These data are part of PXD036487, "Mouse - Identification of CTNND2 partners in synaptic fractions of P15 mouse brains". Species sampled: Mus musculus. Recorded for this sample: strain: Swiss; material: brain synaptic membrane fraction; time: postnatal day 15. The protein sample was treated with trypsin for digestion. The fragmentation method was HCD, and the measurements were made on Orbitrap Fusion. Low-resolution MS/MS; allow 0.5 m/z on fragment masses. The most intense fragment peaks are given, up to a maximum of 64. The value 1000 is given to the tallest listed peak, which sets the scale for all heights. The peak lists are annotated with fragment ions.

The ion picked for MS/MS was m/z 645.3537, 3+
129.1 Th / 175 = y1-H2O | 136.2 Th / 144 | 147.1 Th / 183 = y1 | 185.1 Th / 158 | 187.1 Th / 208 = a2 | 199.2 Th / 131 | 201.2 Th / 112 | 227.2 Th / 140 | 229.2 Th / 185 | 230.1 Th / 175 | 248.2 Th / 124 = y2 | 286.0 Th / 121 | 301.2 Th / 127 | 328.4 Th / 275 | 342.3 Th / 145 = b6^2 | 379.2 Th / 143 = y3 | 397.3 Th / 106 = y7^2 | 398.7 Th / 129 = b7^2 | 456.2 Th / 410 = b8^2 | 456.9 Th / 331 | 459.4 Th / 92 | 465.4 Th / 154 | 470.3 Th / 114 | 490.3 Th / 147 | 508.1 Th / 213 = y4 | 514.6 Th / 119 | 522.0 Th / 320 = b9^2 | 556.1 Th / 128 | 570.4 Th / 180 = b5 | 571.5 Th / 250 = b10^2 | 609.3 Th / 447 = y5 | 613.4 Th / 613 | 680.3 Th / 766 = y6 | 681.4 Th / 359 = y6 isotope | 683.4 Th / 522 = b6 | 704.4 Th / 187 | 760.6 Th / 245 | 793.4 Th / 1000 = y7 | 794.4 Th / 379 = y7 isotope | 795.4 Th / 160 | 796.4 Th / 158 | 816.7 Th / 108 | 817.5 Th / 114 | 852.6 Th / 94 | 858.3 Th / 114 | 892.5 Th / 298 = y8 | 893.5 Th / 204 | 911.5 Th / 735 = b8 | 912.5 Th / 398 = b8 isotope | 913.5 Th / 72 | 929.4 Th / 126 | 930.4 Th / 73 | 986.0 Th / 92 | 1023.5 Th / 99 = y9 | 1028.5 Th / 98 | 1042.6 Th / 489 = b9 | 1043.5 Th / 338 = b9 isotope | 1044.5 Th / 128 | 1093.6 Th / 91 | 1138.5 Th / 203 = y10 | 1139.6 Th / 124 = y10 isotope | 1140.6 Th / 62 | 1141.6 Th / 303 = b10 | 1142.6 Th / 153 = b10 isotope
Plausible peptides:
#1 TLRQAIIDMVLATEMTK (99%)
PTMs: none
Calculated monoisotopic mass: 1933.0377 Da
Backbone bonds with an ion: 12 of 16
From protein: High affinity cAMP-specific and IBMX-insensitive 3',5'-cyclic phosphodiesterase 8B (Pde8b, E9Q4S1)
Residues: 695-711
Stretches of unproven order: T1-A5